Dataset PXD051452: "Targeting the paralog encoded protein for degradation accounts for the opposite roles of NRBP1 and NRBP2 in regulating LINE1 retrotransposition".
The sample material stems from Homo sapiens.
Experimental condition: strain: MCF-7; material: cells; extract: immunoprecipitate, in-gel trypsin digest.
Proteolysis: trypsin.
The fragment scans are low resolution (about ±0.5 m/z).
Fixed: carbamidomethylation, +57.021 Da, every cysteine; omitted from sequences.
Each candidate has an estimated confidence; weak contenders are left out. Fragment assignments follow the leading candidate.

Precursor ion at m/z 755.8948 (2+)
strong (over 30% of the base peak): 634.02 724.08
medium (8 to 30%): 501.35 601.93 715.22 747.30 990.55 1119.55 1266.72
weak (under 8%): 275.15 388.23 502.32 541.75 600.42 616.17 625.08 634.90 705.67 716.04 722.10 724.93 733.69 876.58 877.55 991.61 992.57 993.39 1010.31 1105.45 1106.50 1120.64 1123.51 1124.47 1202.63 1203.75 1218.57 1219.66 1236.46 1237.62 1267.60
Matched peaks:
275.15,y2 +KK
388.23,y3 +I
501.35,y4 +L
600.42,y5 +V
876.58,y7 +EF
990.55,y8 +N
1119.55,y9 +E
1266.72,y10 +M(+15.99)
634.02,y10^2
1010.31,b8
1123.51,b9 +L
1236.46,b10 +I
993.39,b8-17
1105.45,b9-18
1106.50,b9-17
1218.57,b10-18
502.32,y4 13C
877.55,y7 13C
991.61,y8 13C
1120.64,y9 13C
1124.47,b9 13C
1219.66,b10-18 13C
1237.62,b10 13C
1267.60,y10 13C
Proposed sequence: TE(+14.02)M(+15.99)ENEFVLIKK
Confidence: 90%
Alternatives: n/a
Molecular formula: C67H111N15O22S | Calculated mass: 1509.7749 Da | Cleavages seen: 8 of 11 | Precursor neutral mass: 1509.775 Da